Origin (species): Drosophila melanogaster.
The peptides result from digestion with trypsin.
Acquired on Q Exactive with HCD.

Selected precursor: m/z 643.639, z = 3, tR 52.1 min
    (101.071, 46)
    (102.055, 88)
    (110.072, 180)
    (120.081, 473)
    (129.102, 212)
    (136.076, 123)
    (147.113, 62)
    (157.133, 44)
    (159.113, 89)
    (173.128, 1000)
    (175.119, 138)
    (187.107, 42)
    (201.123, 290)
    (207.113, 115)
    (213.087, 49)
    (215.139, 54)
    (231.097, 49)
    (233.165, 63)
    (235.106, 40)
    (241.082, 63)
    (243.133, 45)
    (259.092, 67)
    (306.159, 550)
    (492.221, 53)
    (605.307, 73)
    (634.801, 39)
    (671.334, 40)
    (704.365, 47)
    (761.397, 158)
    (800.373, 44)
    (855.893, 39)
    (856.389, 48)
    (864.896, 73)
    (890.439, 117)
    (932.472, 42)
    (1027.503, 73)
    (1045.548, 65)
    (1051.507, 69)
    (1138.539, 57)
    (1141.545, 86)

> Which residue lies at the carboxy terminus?
Arginine (R).

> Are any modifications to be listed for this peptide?
None.

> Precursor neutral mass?
M = (m/z − 1.00728) × 3 = 1927.895 Da.

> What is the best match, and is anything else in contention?
SLEEETVNHEGVLADMR, probability 99%

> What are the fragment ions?
102.055,Imm-E
110.072,Imm-H
173.128,a2
175.119,y1
201.123,b2
213.087,int(ET-H2O)
215.139,int(LE-CO)
231.097,int(ET)
241.082,int(EE-H2O)
243.133,int(LE)
259.092,int(EE)
306.159,y2
492.221,y4
605.307,y5
671.334,y12++
761.397,y7
800.373,y14++
855.893,y15-H2O++
856.389,y15-NH3++
864.896,y15++
890.439,y8
1027.503,y9
1141.545,y10